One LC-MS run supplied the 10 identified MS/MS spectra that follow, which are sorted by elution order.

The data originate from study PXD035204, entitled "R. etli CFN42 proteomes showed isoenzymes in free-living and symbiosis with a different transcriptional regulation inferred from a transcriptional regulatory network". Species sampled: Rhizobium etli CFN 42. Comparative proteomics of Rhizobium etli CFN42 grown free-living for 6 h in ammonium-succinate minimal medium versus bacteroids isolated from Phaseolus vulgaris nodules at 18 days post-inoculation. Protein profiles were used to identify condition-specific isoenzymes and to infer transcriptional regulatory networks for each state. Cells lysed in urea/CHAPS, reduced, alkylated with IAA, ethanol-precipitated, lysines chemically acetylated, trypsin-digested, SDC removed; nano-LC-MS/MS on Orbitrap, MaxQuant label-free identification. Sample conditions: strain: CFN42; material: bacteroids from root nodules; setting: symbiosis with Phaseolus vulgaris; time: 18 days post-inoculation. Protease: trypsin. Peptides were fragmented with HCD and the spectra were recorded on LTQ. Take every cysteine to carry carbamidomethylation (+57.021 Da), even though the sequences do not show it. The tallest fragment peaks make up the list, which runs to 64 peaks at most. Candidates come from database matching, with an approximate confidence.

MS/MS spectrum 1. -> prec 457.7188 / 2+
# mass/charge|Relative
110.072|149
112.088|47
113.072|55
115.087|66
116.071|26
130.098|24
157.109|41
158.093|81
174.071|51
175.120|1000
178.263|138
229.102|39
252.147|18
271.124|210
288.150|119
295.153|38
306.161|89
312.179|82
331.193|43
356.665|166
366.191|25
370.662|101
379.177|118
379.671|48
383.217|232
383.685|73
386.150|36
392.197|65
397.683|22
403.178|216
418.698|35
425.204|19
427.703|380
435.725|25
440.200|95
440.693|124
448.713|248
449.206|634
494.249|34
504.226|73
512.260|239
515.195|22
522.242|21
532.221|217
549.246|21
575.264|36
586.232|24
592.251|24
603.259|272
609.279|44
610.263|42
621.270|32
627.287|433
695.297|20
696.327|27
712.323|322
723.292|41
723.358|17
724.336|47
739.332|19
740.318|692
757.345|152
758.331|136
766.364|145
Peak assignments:
| m/z | ion |
|---|---|
| 175.120 | y1 |
| 312.179 | y2 |
| 383.217 | y3 |
| 512.260 | y4 |
| 627.287 | y5 |
| 392.197 | y6++ |
| 288.150 | b2 |
| 403.178 | b3 |
| 532.221 | b4 |
| 603.259 | b5 |
| 740.318 | b6 |
| 370.662 | b6++ |
| 157.109 | y1-H2O |
| 158.093 | y1-NH3 |
| 295.153 | y2-NH3 |
| 366.191 | y3-NH3 |
| 494.249 | y4-H2O |
| 609.279 | y5-H2O |
| 610.263 | y5-NH3 |
| 766.364 | y6-NH3 |
| 383.685 | y6-NH3++ |
| 271.124 | b2-NH3 |
| 386.150 | b3-NH3 |
| 515.195 | b4-NH3 |
| 586.232 | b5-NH3 |
| 723.292 | b6-NH3 |
| 504.226 | a4 |
| 575.264 | a5 |
| 712.323 | a6 |
| 448.713 | precursor-H2O++ |
| 449.206 | precursor-NH3++ |
| 110.072 | immonium H |
| 112.088 | immonium R-NH3 |
Peptide: MRDEAHR, 99%
Residues whose order the peaks leave open: none

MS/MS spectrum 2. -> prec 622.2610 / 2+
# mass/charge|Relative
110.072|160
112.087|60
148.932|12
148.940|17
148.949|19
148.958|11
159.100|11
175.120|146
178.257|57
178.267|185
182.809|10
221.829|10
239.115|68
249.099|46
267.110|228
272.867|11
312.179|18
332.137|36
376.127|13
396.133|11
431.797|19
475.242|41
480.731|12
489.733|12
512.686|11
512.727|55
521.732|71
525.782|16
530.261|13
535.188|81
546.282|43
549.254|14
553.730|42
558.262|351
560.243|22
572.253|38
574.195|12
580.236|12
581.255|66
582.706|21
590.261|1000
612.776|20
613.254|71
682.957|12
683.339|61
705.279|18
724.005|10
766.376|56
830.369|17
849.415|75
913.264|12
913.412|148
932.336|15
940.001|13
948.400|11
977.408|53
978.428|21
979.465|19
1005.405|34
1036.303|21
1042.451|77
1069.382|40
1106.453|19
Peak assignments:
| m/z | ion |
|---|---|
| 175.120 | y1 |
| 312.179 | y2 |
| 475.242 | y3 |
| 546.282 | y4 |
| 683.339 | y5 |
| 830.369 | y6 |
| 977.408 | y7 |
| 1106.453 | y8 |
| 553.730 | y8++ |
| 267.110 | b2 |
| 932.336 | b7 |
| 766.376 | y6-CH4SO |
| 913.412 | y7-CH4SO |
| 1042.451 | y8-CH4SO |
| 521.732 | y8-CH4SO++ |
| 249.099 | b2-H2O |
| 396.133 | b3-H2O |
| 705.279 | b6-CH4SO |
| 1005.405 | b8-CH4SO |
| 239.115 | a2 |
| 590.261 | precursor-CH4SO++ |
| 613.254 | precursor-H2O++ |
| 110.072 | immonium H |
| 112.087 | immonium R-NH3 |
Peptide: HEM[+15.9949]M[+15.9949]HAYHR, 99%
Residues whose order the peaks leave open: none

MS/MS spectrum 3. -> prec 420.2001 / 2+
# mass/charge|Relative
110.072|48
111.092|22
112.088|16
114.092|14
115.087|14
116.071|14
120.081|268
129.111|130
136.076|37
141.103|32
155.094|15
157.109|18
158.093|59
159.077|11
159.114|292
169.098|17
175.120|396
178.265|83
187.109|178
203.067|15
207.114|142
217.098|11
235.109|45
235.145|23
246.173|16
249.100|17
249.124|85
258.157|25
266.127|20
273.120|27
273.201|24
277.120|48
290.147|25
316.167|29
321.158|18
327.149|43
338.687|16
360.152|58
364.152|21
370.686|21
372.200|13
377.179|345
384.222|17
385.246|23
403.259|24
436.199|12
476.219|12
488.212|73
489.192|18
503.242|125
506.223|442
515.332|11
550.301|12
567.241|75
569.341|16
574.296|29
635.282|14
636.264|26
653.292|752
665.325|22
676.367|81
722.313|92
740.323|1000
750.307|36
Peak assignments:
| m/z | ion |
|---|---|
| 175.120 | y1 |
| 290.147 | y2 |
| 377.179 | y3 |
| 506.223 | y4 |
| 653.292 | y5 |
| 327.149 | y5++ |
| 740.323 | y6 |
| 187.109 | b2 |
| 157.109 | y1-H2O |
| 158.093 | y1-NH3 |
| 273.120 | y2-NH3 |
| 360.152 | y3-NH3 |
| 488.212 | y4-H2O |
| 489.192 | y4-NH3 |
| 635.282 | y5-H2O |
| 636.264 | y5-NH3 |
| 722.313 | y6-H2O |
| 169.098 | b2-H2O |
| 316.167 | b3-H2O |
| 159.114 | a2 |
| 203.067 | internal SD |
| 207.114 | internal SF-CO |
| 217.098 | internal SF-H2O |
| 235.109 | internal SF |
| 249.124 | internal FE-CO |
| 277.120 | internal FE |
| 364.152 | internal SFE |
| 112.088 | immonium R-NH3 |
| 120.081 | immonium F |
Peptide: VSFESDR, 99%
Residues whose order the peaks leave open: none

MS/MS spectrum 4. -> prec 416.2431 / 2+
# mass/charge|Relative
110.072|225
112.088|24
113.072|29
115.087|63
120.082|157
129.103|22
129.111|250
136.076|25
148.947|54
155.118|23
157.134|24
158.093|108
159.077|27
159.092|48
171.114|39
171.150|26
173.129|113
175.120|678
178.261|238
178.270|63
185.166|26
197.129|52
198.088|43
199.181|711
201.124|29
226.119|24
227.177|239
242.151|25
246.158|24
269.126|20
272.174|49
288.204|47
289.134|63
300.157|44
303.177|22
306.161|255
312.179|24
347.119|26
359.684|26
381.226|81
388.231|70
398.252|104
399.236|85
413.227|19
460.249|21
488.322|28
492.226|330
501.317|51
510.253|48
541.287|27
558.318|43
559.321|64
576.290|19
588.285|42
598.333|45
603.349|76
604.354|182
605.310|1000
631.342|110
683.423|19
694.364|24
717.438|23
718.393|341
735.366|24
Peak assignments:
| m/z | ion |
|---|---|
| 175.120 | y1 |
| 306.161 | y2 |
| 492.226 | y4 |
| 605.310 | y5 |
| 718.393 | y6 |
| 227.177 | b2 |
| 158.093 | y1-NH3 |
| 289.134 | y2-NH3 |
| 588.285 | y5-NH3 |
| 199.181 | a2 |
| 171.114 | internal LG |
| 300.157 | internal LGE |
| 112.088 | immonium R-NH3 |
Peptide: ILLGEMR, 98%
Residues whose order the peaks leave open: G4-E5

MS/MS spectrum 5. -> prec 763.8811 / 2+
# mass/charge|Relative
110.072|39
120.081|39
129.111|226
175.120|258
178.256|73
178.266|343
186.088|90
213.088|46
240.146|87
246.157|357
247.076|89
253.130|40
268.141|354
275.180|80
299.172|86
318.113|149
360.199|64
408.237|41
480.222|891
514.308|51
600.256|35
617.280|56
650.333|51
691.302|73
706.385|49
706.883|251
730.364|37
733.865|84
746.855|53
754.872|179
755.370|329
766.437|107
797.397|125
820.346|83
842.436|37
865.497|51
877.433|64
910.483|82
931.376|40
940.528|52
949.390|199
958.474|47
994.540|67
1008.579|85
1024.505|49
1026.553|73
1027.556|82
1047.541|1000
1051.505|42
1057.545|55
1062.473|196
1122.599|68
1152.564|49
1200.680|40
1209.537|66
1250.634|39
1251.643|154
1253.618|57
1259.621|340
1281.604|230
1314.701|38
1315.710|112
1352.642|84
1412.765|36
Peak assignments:
| m/z | ion |
|---|---|
| 175.120 | y1 |
| 246.157 | y2 |
| 650.333 | y5 |
| 797.397 | y6 |
| 910.483 | y7 |
| 1047.541 | y8 |
| 1259.621 | y10 |
| 268.141 | b2 |
| 480.222 | b4 |
| 617.280 | b5 |
| 730.364 | b6 |
| 877.433 | b7 |
| 1024.505 | b8 |
| 1152.564 | b9 |
| 1281.604 | b10 |
| 1352.642 | b11 |
| 600.256 | b5-NH3 |
| 240.146 | a2 |
| 1253.618 | a10 |
| 754.872 | precursor-H2O++ |
| 755.370 | precursor-NH3++ |
| 213.088 | internal PD |
| 110.072 | immonium H |
| 120.081 | immonium F |
Peptide: [-17.0265]-QRPDHLFFQEAR, 99%
Residues whose order the peaks leave open: Q1-R2, P3-D4

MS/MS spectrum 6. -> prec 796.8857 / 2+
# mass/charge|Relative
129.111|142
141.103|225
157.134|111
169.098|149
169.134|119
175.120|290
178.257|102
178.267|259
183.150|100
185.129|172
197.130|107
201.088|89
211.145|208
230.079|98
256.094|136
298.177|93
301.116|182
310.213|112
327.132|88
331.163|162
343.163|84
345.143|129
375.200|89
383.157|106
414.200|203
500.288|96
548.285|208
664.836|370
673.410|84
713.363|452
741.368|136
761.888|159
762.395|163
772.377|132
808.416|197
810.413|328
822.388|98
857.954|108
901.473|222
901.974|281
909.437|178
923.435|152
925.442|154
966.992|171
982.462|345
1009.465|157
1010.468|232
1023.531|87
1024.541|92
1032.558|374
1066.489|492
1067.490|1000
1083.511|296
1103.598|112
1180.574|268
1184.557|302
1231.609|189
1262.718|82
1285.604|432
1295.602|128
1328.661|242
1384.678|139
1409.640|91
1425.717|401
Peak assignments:
| m/z | ion |
|---|---|
| 175.120 | y1 |
| 375.200 | y3 |
| 1009.465 | y9 |
| 1066.489 | y10 |
| 185.129 | b2 |
| 414.200 | b4 |
| 157.134 | a2 |
Peptide: IANDLGSTSDMLAER, 90%
Residues whose order the peaks leave open: I1-A2, N3-D4, S7-L12, A13-E14

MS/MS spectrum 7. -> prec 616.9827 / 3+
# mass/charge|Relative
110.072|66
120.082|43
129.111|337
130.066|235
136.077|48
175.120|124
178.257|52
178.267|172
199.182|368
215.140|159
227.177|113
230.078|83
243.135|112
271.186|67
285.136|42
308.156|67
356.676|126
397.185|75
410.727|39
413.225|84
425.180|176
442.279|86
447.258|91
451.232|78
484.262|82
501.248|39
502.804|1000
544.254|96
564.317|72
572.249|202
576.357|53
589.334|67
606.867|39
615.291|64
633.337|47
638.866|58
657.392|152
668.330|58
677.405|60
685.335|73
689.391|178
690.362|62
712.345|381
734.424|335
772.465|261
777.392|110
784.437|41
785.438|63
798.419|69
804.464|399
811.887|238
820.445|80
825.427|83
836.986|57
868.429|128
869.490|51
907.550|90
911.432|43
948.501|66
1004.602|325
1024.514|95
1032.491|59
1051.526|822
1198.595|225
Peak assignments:
| m/z | ion |
|---|---|
| 175.120 | y1 |
| 501.248 | y3 |
| 615.291 | y4 |
| 712.345 | y5 |
| 356.676 | y5++ |
| 825.427 | y6 |
| 1051.526 | y8 |
| 1198.595 | y9 |
| 668.330 | y10++ |
| 811.887 | y13++ |
| 868.429 | y14++ |
| 227.177 | b2 |
| 798.419 | b7 |
| 1024.514 | b9 |
| 633.337 | b6-H2O |
| 199.182 | a2 |
| 425.180 | internal SEAH |
| 110.072 | immonium H |
| 120.082 | immonium F |
| 136.077 | immonium Y |
Peptide: ILSEAHFPELPNYYR, 99%
Residues whose order the peaks leave open: S3-A5, P8-E9

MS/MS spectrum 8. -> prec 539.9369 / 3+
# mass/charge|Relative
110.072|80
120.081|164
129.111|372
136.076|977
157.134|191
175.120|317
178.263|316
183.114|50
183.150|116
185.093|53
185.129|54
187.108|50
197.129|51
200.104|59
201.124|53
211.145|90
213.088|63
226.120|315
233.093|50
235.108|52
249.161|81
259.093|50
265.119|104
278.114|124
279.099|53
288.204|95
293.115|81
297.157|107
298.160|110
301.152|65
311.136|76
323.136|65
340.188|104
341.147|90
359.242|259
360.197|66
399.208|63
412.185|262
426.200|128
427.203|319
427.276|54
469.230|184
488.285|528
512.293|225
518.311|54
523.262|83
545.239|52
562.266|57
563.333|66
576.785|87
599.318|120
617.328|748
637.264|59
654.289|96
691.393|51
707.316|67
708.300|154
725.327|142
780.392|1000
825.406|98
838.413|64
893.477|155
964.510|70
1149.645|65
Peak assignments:
| m/z | ion |
|---|---|
| 175.120 | y1 |
| 288.204 | y2 |
| 359.242 | y3 |
| 488.285 | y4 |
| 617.328 | y5 |
| 780.392 | y6 |
| 893.477 | y7 |
| 964.510 | y8 |
| 278.114 | b2 |
| 654.289 | b6 |
| 725.327 | b7 |
| 838.413 | b8 |
| 599.318 | y5-H2O |
| 637.264 | b6-NH3 |
| 707.316 | b7-H2O |
| 708.300 | b7-NH3 |
| 157.134 | internal AL-CO |
| 185.129 | internal AL |
| 235.108 | internal FS |
| 259.093 | internal EE |
| 265.119 | internal YE-CO |
| 293.115 | internal YE |
| 301.152 | internal SAAA |
| 120.081 | immonium F |
| 136.076 | immonium Y |
Peptide: YNFSAAALYEEAIR, 99%
Residues whose order the peaks leave open: Y1-N2, F3-A6

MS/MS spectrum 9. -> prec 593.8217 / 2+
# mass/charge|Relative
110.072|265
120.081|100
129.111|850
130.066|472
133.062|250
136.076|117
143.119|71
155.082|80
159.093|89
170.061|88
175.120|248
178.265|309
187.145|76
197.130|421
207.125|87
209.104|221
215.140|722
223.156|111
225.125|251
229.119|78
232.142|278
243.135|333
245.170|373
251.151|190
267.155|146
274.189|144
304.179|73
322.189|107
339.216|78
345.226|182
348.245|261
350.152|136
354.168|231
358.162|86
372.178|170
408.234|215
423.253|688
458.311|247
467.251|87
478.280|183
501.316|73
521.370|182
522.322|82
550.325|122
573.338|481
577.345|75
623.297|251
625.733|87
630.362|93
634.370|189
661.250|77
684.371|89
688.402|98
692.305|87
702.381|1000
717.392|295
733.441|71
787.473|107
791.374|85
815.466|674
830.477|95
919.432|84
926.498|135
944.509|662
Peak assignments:
| m/z | ion |
|---|---|
| 175.120 | y1 |
| 232.142 | y2 |
| 345.226 | y3 |
| 458.311 | y4 |
| 573.338 | y5 |
| 702.381 | y6 |
| 815.466 | y7 |
| 408.234 | y7++ |
| 944.509 | y8 |
| 243.135 | b2 |
| 372.178 | b3 |
| 684.371 | y6-H2O |
| 926.498 | y8-H2O |
| 225.125 | b2-H2O |
| 354.168 | b3-H2O |
| 467.251 | b4-H2O |
| 215.140 | a2 |
| 229.119 | internal DL |
| 358.162 | internal IED |
Peptide: ELEIEDLLGR, 99%
Residues whose order the peaks leave open: E1-L2

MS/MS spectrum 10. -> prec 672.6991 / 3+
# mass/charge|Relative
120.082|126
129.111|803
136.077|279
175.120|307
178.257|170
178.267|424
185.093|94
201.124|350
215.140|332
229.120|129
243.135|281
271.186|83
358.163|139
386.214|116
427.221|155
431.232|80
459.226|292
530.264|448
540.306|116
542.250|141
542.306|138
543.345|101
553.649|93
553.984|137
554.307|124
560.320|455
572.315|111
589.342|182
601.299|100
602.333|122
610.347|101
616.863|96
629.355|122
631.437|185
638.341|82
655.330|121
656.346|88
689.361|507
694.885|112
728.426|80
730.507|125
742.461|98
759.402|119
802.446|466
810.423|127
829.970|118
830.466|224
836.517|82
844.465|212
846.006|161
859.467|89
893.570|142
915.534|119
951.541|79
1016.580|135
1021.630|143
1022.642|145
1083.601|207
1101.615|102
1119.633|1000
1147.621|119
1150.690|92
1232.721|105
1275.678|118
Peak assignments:
| m/z | ion |
|---|---|
| 175.120 | y1 |
| 610.347 | y5 |
| 836.517 | y7 |
| 951.541 | y8 |
| 1119.633 | y10 |
| 560.320 | y10++ |
| 1232.721 | y11 |
| 616.863 | y11++ |
| 829.970 | y15++ |
| 553.649 | y15+++ |
| 243.135 | b2 |
| 358.163 | b3 |
| 542.250 | b5 |
| 655.330 | b6 |
| 1101.615 | y10-H2O |
| 215.140 | a2 |
| 427.221 | internal PSLE |
| 540.306 | internal PSLEI |
| 553.984 | y15+++ 13C |
| 830.466 | y15++ 13C |
Peptide: LEDPSLEIPADLLQHVAR, 99%
Residues whose order the peaks leave open: L1-E2, P4-S5, P9-A10, Q14-A17